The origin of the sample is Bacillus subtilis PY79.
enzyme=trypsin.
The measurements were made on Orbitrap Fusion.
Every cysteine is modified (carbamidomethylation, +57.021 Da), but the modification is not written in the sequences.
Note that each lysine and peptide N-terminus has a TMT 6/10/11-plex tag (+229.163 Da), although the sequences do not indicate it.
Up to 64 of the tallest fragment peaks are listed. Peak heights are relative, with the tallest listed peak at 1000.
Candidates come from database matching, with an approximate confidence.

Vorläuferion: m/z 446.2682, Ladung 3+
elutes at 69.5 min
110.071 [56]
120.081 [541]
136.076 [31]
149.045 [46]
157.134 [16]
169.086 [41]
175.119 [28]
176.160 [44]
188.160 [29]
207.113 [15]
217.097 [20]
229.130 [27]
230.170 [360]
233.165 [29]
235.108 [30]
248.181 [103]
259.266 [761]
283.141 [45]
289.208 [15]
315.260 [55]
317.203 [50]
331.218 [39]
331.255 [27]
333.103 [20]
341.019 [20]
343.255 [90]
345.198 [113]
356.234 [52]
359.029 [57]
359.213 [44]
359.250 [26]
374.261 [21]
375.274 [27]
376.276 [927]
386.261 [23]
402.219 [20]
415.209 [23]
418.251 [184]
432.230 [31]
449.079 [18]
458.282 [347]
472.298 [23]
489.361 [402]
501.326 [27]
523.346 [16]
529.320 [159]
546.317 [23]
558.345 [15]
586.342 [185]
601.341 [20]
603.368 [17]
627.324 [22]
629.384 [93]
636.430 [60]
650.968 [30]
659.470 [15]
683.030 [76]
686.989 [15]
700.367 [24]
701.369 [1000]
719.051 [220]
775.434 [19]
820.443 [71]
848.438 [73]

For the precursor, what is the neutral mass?
Neutral mass = 3 × (m/z − 1.00728) = 1335.783 Da.

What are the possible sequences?
LDAGDFLK
Assignment confidence: 0.99

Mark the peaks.
120.081	immonium F
230.170	intact tag
315.260	a_1
343.255	b_1
359.250	y_1-NH3
376.276	y_1
458.282	b_2
489.361	y_2
501.326	a_3
529.320	b_3
558.345	a_4
586.342	b_4
636.430	y_3
701.369	b_5
820.443	a_6
848.438	b_6